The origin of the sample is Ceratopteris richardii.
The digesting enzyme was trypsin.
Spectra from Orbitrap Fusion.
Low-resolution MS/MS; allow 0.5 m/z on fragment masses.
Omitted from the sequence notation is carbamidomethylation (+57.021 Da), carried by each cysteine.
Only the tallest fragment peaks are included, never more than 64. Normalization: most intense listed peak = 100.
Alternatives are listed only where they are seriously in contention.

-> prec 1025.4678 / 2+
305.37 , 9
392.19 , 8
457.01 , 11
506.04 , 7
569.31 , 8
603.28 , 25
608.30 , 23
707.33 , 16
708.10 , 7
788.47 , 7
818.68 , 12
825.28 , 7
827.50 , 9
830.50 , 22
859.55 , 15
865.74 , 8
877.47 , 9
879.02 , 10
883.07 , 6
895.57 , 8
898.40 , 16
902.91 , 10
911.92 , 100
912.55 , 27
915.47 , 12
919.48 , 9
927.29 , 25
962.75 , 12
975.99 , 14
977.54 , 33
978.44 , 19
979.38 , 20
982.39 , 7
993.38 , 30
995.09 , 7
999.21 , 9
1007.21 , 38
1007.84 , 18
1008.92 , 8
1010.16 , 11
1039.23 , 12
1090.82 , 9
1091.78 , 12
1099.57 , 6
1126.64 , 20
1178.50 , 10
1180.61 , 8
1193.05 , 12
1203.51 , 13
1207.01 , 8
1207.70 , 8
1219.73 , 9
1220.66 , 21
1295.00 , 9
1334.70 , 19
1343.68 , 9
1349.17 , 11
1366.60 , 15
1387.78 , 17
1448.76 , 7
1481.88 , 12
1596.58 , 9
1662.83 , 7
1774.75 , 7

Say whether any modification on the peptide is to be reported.
No.

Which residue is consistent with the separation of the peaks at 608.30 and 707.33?
A residue mass of 99.07, that of valine (V), matches the observed gap of 99.03.

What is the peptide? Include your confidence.
VGAPEDDCDITAVVSESSAK
Confidence in the match: 0.99

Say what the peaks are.
392.19: y4, 608.30: y6, 707.33: y7, 877.47: y9, 978.44: y10, 1366.60: y13, 1596.58: y15, 911.92: y17++, 975.99: y19++, 569.31: b6, 1343.68: b13, 788.47: y8-H2O, 902.91: y17-H2O++

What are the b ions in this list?
b6 and b13.